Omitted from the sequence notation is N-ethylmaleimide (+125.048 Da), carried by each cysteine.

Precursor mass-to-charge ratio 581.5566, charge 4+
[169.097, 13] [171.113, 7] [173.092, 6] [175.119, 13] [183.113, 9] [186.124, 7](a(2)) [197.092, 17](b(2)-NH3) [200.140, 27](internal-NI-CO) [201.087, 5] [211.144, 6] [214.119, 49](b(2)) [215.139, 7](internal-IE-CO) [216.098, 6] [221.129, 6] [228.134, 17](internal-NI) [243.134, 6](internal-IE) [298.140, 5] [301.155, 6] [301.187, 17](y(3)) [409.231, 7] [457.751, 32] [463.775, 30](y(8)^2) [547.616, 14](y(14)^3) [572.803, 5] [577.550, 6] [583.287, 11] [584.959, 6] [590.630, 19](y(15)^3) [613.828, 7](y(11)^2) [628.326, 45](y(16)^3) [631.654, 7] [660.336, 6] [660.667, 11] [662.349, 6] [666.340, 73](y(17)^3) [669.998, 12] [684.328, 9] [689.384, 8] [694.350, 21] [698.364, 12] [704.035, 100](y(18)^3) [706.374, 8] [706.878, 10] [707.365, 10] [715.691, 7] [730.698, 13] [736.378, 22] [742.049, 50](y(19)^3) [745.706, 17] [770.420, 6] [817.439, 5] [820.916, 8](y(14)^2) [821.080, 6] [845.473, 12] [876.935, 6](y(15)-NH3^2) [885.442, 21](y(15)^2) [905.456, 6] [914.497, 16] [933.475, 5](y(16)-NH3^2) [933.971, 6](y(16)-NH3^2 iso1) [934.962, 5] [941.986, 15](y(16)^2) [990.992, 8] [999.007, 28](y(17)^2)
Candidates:
1. VNINIEEREGQN(+0.98)NIRIEGPK (55%)
2. VNINIEEREGQ(+0.98)NNIRIEGPK (30%)
Source protein: Drosophila dodeca-satellite protein 1 (Dp1, Q9U982)
Position in protein: 483-502
Organism: Drosophila melanogaster
Measured neutral mass: 2322.197 Da

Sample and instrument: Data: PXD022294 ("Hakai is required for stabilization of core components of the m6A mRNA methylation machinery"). Organism of origin: Drosophila melanogaster. Conditions of this sample: strain: S2R+; material: cells; genotype: control knockdown (lacZ dsRNA). Digested with trypsin. Instrument: Q Exactive Plus (fragmentation by HCD).